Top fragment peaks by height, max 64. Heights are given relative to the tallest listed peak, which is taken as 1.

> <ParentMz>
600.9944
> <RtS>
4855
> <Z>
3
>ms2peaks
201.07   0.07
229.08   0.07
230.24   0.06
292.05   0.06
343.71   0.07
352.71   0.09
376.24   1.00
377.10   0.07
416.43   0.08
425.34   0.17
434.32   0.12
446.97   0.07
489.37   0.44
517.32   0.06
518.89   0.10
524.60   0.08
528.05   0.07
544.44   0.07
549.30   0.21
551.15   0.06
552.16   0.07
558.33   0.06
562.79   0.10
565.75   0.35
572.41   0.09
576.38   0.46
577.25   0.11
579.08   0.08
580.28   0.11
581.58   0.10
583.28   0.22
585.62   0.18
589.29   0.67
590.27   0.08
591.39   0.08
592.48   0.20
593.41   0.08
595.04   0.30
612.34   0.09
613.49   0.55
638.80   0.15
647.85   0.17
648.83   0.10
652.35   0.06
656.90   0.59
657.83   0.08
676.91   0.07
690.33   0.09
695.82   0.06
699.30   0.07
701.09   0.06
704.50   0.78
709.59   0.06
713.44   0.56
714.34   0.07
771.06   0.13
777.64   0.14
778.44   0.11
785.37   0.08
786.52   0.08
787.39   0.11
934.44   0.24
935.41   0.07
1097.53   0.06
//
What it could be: {"DLGDSHPVLYQSLK[+229.1629]": "99%"}
Calculated monoisotopic mass: 1799.9621 Da; Share of listed intensity explained: 63%; Cleavages seen: 9 of 13; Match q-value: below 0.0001; Residues whose order the peaks leave open: G3-D4, S5-H6, P7-L9
Assignments:
y1: 376.24
y4: 704.50
y8++: 589.29
b12++: 656.90
b13++: 713.44
b11++: 613.49
y3: 576.38
y2: 489.37
precursor-H2O+++: 595.04
b9: 934.44
b10++: 549.30
b12-H2O++: 647.85
y5++: 434.32
y12++: 787.39
y3 isotope: 577.25
y13+++: 562.79
y4++ or b7-H2O++: 352.71
a2: 201.07
y1 isotope: 377.10
b2: 229.08
b9 isotope: 935.41
b10: 1097.53
y3-H2O: 558.33
y10++: 701.09

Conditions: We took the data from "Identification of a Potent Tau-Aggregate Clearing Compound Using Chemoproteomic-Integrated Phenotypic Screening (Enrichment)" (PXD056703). organism=Homo sapiens. Sample conditions: strain: SH-SY5Y; material: cell lysate; extract: streptavidin enrichment of probe-labelled proteins. Protease used: trypsin. The peptide ions were fragmented by CID; the mass spectrometer was Orbitrap Fusion Lumos. Fragment masses are of low resolution, good to about 0.5 m/z.